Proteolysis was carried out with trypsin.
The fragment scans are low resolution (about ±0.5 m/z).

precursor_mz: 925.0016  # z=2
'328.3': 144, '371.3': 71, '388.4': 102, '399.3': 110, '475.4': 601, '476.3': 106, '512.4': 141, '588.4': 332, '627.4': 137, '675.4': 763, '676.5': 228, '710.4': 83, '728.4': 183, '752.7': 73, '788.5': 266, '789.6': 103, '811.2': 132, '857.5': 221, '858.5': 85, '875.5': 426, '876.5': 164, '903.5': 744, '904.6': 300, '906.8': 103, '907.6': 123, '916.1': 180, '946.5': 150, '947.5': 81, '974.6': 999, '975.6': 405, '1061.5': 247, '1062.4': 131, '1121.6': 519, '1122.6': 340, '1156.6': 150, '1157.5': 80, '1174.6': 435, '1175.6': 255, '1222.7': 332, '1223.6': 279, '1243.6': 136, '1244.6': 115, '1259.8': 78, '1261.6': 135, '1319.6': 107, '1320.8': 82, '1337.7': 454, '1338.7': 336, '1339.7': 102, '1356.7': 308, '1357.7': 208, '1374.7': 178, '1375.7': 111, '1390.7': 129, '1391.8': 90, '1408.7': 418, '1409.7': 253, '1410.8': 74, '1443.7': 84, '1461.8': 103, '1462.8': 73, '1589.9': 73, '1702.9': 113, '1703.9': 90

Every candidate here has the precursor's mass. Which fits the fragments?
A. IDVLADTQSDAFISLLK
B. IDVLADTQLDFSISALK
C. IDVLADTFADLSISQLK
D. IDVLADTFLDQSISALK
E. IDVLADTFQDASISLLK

Choose C, IDVLADTFADLSISQLK.

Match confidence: firm
Ions assigned:
- b_3, 328.3
- y_3-17, 371.3
- y_3, 388.4
- y_4, 475.4
- y_4 isotope, 476.3
- b_5, 512.4
- y_5, 588.4
- b_6, 627.4
- y_6, 675.4
- y_6 isotope, 676.5
- b_7-18, 710.4
- b_7, 728.4
- y_7, 788.5
- y_7 isotope, 789.6
- y_15(2+), 811.2
- b_8-18, 857.5
- b_8-18 isotope, 858.5
- b_8, 875.5
- b_8 isotope, 876.5
- y_8, 903.5
- y_8 isotope, 904.6
- p-18(2+), 916.1
- b_9, 946.5
- b_9 isotope, 947.5
- y_9, 974.6
- y_9 isotope, 975.6
- b_10, 1061.5
- b_10 isotope, 1062.4
- y_10, 1121.6
- y_10 isotope, 1122.6
- b_11-18, 1156.6
- b_11-18 isotope, 1157.5
- b_11, 1174.6
- b_11 isotope, 1175.6
- y_11, 1222.7
- y_11 isotope, 1223.6
- b_12-18, 1243.6
- b_12-18 isotope, 1244.6
- b_12, 1261.6
- y_12-18, 1319.6
- y_12-18 isotope, 1320.8
- y_12, 1337.7
- y_12 isotope, 1338.7
- b_13-18, 1356.7
- b_13-18 isotope, 1357.7
- b_13, 1374.7
- b_13 isotope, 1375.7
- y_13-18, 1390.7
- y_13, 1408.7
- y_13 isotope, 1409.7
- b_14-18, 1443.7
- b_14, 1461.8
- b_14 isotope, 1462.8
- b_15, 1589.9
- b_16, 1702.9
- b_16 isotope, 1703.9